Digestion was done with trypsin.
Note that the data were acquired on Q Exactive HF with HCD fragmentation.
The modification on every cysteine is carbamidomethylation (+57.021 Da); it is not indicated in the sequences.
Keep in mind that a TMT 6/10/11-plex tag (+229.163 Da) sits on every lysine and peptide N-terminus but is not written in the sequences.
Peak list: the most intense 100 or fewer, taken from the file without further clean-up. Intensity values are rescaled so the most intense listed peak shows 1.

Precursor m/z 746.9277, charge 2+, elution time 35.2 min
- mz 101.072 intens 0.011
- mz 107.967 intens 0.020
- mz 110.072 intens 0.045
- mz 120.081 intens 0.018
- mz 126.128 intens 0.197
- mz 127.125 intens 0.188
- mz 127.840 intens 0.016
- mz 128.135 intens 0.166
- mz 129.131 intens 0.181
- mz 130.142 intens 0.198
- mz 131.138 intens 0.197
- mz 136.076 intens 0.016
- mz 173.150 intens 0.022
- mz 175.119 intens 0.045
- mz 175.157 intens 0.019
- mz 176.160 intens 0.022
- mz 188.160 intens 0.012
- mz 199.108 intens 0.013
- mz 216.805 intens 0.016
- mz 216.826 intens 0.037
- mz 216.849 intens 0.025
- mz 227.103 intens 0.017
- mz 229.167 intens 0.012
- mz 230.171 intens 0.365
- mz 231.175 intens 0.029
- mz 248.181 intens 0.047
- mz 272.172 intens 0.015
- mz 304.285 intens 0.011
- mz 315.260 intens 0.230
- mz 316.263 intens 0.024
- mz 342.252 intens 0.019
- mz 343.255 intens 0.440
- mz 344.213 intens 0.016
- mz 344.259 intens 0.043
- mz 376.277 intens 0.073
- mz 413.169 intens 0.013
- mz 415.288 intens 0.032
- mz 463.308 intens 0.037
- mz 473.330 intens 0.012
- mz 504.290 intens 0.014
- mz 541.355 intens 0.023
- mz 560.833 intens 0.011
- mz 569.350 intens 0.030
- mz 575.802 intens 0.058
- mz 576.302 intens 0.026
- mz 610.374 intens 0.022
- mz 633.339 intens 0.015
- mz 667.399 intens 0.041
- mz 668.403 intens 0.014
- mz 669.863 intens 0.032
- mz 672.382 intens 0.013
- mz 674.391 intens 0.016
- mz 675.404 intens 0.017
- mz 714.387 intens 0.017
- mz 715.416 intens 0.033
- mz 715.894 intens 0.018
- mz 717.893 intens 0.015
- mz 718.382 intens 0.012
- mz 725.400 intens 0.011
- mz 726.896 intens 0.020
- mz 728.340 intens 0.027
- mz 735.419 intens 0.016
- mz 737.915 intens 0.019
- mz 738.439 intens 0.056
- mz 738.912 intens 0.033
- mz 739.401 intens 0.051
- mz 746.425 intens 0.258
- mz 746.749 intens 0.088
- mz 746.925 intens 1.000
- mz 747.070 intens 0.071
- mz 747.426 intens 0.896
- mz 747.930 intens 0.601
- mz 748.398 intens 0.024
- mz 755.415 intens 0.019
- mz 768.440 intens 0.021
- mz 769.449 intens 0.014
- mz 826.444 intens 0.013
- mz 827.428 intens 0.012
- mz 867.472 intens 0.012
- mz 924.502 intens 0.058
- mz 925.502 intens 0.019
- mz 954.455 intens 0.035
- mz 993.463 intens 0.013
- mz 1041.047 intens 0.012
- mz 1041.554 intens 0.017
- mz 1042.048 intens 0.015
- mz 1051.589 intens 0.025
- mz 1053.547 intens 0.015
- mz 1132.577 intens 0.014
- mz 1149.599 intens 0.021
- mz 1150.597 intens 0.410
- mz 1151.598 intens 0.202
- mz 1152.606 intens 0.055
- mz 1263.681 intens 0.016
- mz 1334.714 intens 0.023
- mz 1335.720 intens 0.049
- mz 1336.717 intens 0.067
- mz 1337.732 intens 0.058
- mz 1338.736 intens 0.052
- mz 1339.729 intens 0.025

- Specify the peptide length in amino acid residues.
  The peptide is 10 residues long.

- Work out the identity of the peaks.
  120.08 imm. F, 126.13 tag reporter, 127.13 tag reporter, 128.14 tag reporter, 129.13 tag reporter, 130.14 tag reporter, 131.14 tag reporter, 199.11 int(PE-CO), 227.10 int(PE), 230.17 whole tag, 231.18 whole tag isotope, 315.26 a(1), 316.26 a(1) isotope, 343.26 b(1), 344.26 b(1) isotope, 376.28 y(1), 413.17 int(PEGE), 463.31 y(2), 541.36 a(3), 569.35 b(3), 575.80 y(9)++, 576.30 y(9)++ isotope, 610.37 y(3), 667.40 y(4), 668.40 y(4) isotope, 737.92 precursor-H2O++, 738.44 y(5), 746.93 precursor++, 747.43 precursor++ isotope, 747.93 precursor++ 2nd isotope, 755.42 b(5), 867.47 y(6), 924.50 y(7), 925.50 y(7) isotope, 1053.55 y(8), 1132.58 y(9)-H2O, 1150.60 y(9), 1151.60 y(9) isotope, 1152.61 y(9) 2nd isotope

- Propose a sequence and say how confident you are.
  IPEGEAGFSK 99%

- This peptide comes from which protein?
  Endosome-lysosome associated apoptosis and autophagy regulator 1 (Elapor1, F1MAB2), residues 723 to 732.

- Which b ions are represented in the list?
  b1, b3 and b5.